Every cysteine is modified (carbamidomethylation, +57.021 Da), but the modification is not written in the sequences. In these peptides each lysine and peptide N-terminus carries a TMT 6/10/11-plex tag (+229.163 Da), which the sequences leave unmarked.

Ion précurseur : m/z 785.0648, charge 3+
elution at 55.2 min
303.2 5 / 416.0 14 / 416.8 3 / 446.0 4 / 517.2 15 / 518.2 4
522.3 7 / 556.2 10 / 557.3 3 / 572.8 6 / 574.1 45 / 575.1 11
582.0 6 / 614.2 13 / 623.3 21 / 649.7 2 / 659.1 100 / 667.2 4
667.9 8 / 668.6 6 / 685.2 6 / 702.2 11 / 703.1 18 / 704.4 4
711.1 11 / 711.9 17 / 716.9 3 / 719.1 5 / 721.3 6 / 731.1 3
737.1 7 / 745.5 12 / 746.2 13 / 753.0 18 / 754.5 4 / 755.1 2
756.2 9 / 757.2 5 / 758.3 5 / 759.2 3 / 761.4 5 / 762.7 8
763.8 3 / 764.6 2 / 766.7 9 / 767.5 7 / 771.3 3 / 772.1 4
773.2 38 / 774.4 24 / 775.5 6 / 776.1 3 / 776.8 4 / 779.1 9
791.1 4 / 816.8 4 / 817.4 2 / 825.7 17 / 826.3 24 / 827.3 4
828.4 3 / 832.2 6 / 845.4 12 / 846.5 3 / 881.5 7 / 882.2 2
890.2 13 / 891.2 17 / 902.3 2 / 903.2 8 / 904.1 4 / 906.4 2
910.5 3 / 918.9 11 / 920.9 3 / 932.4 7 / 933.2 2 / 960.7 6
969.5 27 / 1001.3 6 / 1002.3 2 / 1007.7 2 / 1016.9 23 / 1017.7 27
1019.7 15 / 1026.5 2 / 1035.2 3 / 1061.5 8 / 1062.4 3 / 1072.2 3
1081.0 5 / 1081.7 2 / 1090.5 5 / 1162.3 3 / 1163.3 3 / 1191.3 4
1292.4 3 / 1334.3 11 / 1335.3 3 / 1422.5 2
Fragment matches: y2 +QR (303.2), y3 +L (416.0), y4 +T (517.2), y5 +G (574.1), y6 +E (703.1), y8 +AA (845.4), y9 +S (932.4), y10 +S (1019.7), y11 +A (1090.5), y19 2+ (891.2), b8 (903.2), b10 +SA (1061.5), b13 2+ +TTA (667.9), b14 2+ +S (711.1), b17 2+ +SAA (826.3), b18 2+ +E (890.2), b19 2+ +G (918.9), b20 2+ +T (969.5), y7-H2O (756.2), b12-H2O 2+ (623.3), b13-H2O 2+ (659.1), b21-H2O 2+ (1016.9), b4-NH3 or y5-H2O (556.2), precursor-H2O 3+ (779.1), y3 M+1 (416.8), y4 M+1 (518.2), y5 M+1 (575.1), y7-H2O M+1 (757.2), y8 M+1 (846.5), b8 M+1 (904.1), b10 M+1 (1062.4)
Possible sequences: {"QGSATSAASATTASSAAEGTLQR": 0.99}
Mods: only the fixed ones
Calculated mass: 2352.1720 Da
Matched intensity: 52%
Cleavages seen: 12 of 22
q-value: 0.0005
Species: Mus musculus
Residues the ladder does not order: Q1-A4, T5-A8, S9-A10, Q22-R23

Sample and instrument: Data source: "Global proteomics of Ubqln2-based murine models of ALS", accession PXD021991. The study's record names Homo sapiens and Mus musculus. Sample conditions: material: hippocampus; tmt channels: Ubqln2 knockout and wild type littermates mixed; method: TMT10-plex SPS-MS3, Orbitrap Fusion; fraction: 7. Proteins were subjected to digestion with trypsin. Spectra were acquired by CID fragmentation. Fragment m/z values are accurate only to about 0.5.